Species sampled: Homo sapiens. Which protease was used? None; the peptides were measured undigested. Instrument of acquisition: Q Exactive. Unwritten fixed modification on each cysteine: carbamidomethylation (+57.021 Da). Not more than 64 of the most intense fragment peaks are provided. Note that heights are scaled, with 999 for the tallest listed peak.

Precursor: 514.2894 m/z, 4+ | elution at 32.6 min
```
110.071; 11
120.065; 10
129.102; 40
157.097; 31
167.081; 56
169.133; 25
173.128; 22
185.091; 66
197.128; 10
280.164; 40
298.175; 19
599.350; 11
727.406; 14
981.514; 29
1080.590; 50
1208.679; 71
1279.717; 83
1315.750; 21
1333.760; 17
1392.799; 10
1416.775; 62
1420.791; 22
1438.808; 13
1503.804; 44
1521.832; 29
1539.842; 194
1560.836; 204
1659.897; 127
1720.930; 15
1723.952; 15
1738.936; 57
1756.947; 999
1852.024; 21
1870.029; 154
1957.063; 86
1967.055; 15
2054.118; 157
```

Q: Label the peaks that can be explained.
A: 981.514 -> y9, 1080.590 -> y10, 1208.679 -> y11, 1279.717 -> y12, 1416.775 -> y13, 1503.804 -> y14, 1560.836 -> y15, 1659.897 -> y16, 1756.947 -> y17, 1870.029 -> y18, 1957.063 -> y19, 185.091 -> b2, 298.175 -> b3, 1738.936 -> y17-H2O, 1852.024 -> y18-H2O, 167.081 -> b2-H2O, 280.164 -> b3-H2O, 157.097 -> a2, 2054.118 -> parent, 169.133 -> int PV-CO, 197.128 -> int PV, 110.071 -> imm(H)

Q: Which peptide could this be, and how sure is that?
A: PSLPVGSHAKVSSPQPRGPR
ID confidence: high, 99%
Close rivals: n/a